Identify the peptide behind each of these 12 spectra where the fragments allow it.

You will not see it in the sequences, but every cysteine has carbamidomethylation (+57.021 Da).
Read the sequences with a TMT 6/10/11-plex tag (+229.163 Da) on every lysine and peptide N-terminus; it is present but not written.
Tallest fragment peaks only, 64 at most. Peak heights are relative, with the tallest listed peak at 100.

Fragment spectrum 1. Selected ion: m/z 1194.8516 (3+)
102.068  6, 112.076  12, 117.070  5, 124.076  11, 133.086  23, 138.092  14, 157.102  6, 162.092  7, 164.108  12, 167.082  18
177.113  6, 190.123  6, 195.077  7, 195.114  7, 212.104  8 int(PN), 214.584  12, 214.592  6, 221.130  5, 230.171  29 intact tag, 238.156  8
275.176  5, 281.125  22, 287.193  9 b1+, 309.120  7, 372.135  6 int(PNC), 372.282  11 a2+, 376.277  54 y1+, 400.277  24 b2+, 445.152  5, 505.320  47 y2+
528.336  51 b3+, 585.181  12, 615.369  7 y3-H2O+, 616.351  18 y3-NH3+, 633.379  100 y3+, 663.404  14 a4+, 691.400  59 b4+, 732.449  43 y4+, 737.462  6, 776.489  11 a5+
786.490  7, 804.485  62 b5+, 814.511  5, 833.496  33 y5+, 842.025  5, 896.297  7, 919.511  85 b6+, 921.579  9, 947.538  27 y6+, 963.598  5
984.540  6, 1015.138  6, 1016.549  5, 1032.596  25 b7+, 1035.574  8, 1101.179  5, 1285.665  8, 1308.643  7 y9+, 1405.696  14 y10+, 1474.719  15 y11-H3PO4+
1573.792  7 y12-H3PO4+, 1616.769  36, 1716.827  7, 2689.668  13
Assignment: GIQYIDLS[Phospho]S[Phospho]DSEDVVS[Phospho]PNCSNTVQEK (confidence 35%); GIQYIDLS[Phospho]SDS[Phospho]EDVVS[Phospho]PNCSNTVQEK (confidence 35%); GIQYIDLSS[Phospho]DS[Phospho]EDVVS[Phospho]PNCSNTVQEK (confidence 30%)
Localization is not certain.
Taxon: Homo sapiens

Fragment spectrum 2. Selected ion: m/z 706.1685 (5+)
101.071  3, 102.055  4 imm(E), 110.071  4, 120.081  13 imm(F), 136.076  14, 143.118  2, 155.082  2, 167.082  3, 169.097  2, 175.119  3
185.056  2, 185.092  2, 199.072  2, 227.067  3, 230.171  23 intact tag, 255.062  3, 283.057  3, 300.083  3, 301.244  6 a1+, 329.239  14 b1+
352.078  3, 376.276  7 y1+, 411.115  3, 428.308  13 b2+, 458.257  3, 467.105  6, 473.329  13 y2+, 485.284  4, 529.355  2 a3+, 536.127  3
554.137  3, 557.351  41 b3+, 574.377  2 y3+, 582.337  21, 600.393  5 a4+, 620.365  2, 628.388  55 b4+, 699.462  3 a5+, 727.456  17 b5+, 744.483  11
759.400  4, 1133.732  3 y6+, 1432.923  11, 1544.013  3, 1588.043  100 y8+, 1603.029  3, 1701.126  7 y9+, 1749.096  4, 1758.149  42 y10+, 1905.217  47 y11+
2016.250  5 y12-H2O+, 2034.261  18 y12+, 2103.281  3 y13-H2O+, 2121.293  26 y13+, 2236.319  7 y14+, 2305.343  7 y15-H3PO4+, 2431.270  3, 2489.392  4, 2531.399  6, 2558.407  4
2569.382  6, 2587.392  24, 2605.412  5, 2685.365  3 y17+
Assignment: VVEAVN[Deamidated]S[Phospho]DS[Phospho]DSEFGIPKKTTTPK (confidence 55%); VVEAVNS[Phospho]DS[Phospho]DSEFGIPKKTTTPK picked at isotope +1 (confidence 20%); VVEAVNS[Phospho]DSDS[Phospho]EFGIPKKTTTPK picked at isotope +1 (confidence 10%)
Taxon: Homo sapiens

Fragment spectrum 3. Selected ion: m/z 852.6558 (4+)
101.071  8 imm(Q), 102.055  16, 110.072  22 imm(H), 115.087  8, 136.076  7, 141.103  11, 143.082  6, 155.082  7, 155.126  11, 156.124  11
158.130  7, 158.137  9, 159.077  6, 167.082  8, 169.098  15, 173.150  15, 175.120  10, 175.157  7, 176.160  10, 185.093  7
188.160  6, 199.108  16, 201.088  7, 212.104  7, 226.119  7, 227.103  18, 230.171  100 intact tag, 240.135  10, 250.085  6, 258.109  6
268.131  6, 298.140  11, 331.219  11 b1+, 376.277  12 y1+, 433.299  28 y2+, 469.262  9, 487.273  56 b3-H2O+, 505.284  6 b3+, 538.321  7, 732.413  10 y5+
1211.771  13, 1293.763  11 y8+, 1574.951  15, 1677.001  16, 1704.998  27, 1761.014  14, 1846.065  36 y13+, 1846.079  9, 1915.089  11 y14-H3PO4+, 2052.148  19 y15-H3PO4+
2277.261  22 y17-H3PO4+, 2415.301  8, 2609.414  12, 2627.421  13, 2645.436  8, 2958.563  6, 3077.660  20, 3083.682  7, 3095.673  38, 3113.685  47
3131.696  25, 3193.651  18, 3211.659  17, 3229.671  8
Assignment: TSSPPS[Phospho]S[Phospho]PQHS[Phospho]PALRDFGKPSDGK (confidence 55%); TSS[Phospho]PPSS[Phospho]PQHS[Phospho]PALRDFGKPSDGK (confidence 20%); TS[Phospho]SPPSS[Phospho]PQHS[Phospho]PALRDFGKPSDGK (confidence 5%)
Localization is not certain.
Taxon: Homo sapiens

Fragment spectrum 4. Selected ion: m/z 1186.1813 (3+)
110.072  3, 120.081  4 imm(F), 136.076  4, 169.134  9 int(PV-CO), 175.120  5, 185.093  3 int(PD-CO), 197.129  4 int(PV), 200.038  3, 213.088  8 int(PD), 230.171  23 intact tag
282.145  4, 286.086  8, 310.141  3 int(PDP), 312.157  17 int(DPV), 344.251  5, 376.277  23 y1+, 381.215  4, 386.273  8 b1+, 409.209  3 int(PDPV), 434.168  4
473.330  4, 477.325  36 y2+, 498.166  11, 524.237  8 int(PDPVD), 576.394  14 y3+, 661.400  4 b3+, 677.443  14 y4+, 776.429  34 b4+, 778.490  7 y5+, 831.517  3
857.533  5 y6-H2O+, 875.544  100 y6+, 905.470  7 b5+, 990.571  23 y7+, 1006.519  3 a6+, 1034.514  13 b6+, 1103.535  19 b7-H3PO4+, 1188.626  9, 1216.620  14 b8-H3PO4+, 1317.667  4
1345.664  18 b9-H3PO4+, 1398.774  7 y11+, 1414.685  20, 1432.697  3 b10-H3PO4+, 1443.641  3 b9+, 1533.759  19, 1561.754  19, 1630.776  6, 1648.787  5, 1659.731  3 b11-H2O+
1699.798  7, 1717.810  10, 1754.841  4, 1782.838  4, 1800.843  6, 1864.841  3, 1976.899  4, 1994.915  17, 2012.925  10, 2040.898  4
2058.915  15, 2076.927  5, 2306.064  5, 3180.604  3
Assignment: RQFDEES[Phospho]LESFS[Phospho]S[Phospho]M[Oxidation]PDPVDPTTVTK (confidence 70%); RQFDEES[Phospho]LES[Phospho]FS[Phospho]SM[Oxidation]PDPVDPTTVTK (confidence 15%); RQFDEES[Phospho]LES[Phospho]FSS[Phospho]M[Oxidation]PDPVDPTTVTK (confidence 10%)
Localization is not certain.
Taxon: Homo sapiens

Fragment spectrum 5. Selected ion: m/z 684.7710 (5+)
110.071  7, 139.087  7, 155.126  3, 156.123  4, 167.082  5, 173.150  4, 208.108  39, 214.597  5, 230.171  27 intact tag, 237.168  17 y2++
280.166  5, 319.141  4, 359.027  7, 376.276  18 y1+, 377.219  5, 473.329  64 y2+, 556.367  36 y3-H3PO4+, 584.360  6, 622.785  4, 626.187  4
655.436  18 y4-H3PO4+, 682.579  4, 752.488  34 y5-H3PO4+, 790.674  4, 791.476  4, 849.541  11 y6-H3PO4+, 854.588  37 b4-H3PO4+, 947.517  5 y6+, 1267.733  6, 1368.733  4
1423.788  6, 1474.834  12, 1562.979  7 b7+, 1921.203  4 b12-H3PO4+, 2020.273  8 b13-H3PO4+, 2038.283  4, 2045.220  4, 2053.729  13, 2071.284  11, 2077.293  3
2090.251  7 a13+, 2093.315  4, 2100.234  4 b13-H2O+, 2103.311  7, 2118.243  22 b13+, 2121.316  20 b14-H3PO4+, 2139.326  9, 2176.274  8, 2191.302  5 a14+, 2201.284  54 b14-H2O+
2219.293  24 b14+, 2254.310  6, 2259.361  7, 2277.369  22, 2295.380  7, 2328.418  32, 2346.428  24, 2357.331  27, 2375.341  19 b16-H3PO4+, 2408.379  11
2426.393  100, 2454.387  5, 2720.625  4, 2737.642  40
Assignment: AIKT[Phospho]PKRPGNSTVTSS[Phospho]PPVT[Phospho]PK (confidence 55%); AIKT[Phospho]PKRPGNSTVTS[Phospho]SPPVT[Phospho]PK (confidence 15%); AIKTPKRPGNSTVTS[Phospho]S[Phospho]PPVT[Phospho]PK (confidence 10%)
Localization is not certain.
Taxon: Homo sapiens

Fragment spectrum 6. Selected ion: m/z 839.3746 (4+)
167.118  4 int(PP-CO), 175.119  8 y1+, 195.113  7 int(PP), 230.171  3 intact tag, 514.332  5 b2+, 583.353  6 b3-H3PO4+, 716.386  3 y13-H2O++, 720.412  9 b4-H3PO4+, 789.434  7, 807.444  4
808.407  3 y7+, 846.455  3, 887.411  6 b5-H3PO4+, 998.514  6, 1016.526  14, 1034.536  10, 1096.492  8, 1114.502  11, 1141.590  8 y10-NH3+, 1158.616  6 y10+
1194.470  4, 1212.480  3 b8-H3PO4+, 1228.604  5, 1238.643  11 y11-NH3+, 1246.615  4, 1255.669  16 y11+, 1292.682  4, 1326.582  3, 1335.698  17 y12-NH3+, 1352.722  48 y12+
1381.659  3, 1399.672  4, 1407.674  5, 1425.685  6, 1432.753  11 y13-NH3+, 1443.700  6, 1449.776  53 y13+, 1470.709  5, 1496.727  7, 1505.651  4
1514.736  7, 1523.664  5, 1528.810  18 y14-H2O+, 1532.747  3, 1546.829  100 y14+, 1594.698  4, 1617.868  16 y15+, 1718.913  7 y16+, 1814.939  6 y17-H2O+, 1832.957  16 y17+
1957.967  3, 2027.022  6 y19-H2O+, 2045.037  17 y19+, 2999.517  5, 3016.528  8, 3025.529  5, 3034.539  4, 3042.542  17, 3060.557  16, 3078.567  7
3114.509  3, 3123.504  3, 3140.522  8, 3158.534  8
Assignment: QRS[Phospho]HS[Phospho]GTS[Phospho]PDNTAPPPPPPRPQPSHSR (confidence 50%); QRS[Phospho]HSGT[Phospho]S[Phospho]PDNTAPPPPPPRPQPSHSR (confidence 40%)
Localization is not certain.
Taxon: Homo sapiens

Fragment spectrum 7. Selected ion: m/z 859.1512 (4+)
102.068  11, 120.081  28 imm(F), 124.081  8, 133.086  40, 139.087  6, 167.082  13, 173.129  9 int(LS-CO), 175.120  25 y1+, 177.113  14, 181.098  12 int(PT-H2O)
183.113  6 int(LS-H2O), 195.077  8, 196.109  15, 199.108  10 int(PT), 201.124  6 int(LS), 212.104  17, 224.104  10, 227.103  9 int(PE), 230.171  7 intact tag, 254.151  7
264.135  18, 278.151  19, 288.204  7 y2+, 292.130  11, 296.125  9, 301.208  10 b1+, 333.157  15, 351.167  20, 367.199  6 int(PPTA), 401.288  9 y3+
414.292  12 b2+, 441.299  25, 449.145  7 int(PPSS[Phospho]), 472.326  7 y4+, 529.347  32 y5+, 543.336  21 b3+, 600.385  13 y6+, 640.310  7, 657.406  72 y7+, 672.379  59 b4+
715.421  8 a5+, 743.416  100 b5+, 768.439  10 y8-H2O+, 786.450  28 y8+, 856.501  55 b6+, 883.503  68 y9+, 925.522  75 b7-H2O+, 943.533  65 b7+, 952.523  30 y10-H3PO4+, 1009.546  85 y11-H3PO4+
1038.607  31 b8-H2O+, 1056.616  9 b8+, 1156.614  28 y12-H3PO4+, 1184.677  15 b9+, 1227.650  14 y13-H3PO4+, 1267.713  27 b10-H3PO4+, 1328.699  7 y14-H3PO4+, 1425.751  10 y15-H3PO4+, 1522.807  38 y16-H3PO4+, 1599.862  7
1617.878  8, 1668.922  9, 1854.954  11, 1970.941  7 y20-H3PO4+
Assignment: ALEEALSIQT[Phospho]PPSS[Phospho]PPTAFGS[Phospho]PEGAGALLR (confidence 80%); ALEEALSIQT[Phospho]PPS[Phospho]SPPTAFGS[Phospho]PEGAGALLR (confidence 15%)
Localization is not certain.
Taxon: Homo sapiens

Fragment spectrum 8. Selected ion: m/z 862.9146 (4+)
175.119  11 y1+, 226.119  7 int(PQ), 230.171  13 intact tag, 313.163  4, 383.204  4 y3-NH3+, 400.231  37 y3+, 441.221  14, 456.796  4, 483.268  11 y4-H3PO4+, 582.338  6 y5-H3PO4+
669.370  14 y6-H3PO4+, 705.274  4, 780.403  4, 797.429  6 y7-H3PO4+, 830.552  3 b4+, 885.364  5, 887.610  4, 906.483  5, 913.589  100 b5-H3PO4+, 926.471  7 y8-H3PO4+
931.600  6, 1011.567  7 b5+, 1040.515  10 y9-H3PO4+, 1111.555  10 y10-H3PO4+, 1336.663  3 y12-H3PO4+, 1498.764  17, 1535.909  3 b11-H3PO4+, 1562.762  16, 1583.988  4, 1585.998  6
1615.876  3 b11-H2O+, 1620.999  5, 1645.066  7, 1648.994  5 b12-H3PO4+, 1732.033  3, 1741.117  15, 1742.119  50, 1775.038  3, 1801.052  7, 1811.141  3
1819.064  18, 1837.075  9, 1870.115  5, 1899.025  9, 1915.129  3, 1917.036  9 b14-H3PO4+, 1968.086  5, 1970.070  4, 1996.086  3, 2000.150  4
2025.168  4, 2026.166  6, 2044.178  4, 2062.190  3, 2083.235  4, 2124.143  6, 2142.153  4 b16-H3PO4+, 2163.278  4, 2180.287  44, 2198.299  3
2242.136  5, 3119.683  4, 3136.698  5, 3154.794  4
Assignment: VKSGT[Phospho]PPRQGSITS[Phospho]PQANEQSVT[Phospho]PQR (confidence 60%); VKSGTPPRQGS[Phospho]ITS[Phospho]PQANEQSVT[Phospho]PQR (confidence 20%); VKSGT[Phospho]PPRQGSIT[Phospho]SPQANEQSVT[Phospho]PQR (confidence 10%)
Localization is not certain.
Taxon: Homo sapiens

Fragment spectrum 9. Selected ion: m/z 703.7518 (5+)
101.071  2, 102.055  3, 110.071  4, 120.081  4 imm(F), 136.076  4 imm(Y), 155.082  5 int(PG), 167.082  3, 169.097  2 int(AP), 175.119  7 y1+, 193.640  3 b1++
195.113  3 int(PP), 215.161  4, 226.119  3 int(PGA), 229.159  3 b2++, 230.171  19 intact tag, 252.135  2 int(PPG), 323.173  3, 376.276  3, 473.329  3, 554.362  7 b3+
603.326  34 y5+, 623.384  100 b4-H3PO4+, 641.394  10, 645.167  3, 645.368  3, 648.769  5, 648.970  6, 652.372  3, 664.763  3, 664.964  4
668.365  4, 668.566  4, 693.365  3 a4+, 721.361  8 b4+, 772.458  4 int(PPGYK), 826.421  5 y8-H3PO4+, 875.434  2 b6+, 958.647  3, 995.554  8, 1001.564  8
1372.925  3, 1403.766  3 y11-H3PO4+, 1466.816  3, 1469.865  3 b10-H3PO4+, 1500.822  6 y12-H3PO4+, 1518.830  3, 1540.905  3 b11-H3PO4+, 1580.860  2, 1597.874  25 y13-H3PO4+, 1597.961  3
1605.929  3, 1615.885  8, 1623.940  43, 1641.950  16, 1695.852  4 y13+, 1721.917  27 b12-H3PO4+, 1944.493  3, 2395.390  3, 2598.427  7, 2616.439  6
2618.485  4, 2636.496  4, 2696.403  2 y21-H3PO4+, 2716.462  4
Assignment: RAPS[Phospho]PGAYKTAT[Phospho]PPGYKPGS[Phospho]PPSFR (confidence 98%)
Calculated monoisotopic mass: 3513.7221 Da
Taxon: Homo sapiens

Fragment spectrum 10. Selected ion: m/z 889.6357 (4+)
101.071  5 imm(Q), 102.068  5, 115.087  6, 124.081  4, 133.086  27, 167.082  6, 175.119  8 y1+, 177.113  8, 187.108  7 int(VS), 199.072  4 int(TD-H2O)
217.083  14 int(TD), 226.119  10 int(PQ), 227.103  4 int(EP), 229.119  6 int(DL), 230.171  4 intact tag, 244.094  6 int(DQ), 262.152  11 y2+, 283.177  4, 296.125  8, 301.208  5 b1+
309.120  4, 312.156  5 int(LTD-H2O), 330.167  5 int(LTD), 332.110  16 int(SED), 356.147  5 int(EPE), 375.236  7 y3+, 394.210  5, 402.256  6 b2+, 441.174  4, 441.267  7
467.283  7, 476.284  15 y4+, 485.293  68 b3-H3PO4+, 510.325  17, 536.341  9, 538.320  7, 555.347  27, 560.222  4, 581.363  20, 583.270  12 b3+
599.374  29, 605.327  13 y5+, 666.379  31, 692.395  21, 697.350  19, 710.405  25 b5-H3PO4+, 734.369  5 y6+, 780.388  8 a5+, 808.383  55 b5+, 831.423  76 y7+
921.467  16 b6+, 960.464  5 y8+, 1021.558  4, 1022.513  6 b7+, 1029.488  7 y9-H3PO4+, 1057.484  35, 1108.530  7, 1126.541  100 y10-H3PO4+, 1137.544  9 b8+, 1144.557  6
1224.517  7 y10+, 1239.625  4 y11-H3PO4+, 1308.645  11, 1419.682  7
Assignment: ATT[Phospho]PQLTDVSEDLDQQS[Phospho]LPS[Phospho]EPEETLSR (confidence 55%); ATT[Phospho]PQLTDVS[Phospho]EDLDQQSLPS[Phospho]EPEETLSR (confidence 40%)
Localization is not certain.
Taxon: Homo sapiens

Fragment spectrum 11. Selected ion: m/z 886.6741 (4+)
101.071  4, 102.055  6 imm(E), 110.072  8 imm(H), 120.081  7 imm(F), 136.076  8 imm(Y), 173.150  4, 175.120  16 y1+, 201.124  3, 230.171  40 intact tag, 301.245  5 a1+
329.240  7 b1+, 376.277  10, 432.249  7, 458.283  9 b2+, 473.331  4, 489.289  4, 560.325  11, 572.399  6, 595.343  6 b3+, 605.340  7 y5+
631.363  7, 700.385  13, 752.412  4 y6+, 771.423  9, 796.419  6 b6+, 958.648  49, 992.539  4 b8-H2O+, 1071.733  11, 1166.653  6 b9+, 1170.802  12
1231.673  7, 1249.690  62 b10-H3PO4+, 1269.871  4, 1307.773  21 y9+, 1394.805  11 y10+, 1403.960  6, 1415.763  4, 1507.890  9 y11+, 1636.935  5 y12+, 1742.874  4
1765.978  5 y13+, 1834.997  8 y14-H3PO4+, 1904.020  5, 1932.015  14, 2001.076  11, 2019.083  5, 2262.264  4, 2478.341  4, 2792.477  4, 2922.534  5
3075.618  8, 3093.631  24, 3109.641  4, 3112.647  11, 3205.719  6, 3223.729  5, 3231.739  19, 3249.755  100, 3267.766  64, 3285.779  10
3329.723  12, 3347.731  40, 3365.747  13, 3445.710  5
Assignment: VEHGSGLTRT[Phospho]PS[Phospho]S[Phospho]EEISPTKFPGLYR (confidence 85%); VEHGSGLT[Phospho]RT[Phospho]PSS[Phospho]EEISPTKFPGLYR (confidence 5%)
Localization is not certain.
Calculated monoisotopic mass: 3542.6655 Da
Taxon: Homo sapiens

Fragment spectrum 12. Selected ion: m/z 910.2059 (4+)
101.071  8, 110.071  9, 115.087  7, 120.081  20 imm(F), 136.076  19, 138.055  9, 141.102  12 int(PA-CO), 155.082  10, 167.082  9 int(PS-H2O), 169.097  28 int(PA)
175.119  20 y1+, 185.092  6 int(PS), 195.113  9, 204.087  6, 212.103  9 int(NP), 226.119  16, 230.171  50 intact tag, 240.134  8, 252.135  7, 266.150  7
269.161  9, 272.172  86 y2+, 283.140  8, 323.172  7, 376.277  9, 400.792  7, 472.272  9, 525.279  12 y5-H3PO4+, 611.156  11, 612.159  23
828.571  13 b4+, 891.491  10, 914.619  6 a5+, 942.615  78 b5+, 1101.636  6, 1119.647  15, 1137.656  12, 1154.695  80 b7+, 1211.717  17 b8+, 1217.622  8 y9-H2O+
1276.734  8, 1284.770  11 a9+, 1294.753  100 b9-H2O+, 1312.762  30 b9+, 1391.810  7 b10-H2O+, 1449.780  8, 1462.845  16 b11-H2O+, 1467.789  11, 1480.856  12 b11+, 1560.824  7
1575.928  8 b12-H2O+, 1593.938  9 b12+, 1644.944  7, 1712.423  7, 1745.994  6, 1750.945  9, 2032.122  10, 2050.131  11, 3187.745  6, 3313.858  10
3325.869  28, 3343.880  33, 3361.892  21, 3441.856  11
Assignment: AKGLNPDGTPALS[Phospho]TLGGFS[Phospho]PASKPSS[Phospho]PR (confidence 30%); AKGLNPDGTPALST[Phospho]LGGFS[Phospho]PASKPSS[Phospho]PR (confidence 20%); AKGLNPDGTPALSTLGGFS[Phospho]PAS[Phospho]KPSS[Phospho]PR (confidence 15%)
Localization is not certain.

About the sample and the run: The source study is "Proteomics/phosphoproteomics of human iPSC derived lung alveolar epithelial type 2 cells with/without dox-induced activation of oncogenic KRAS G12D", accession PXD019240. The biological material was derived from Homo sapiens. Proteins were subjected to digestion with trypsin. The measurements were made on Q Exactive HF-X. Fragments with a clear isotope pattern were recalculated as singly charged ions.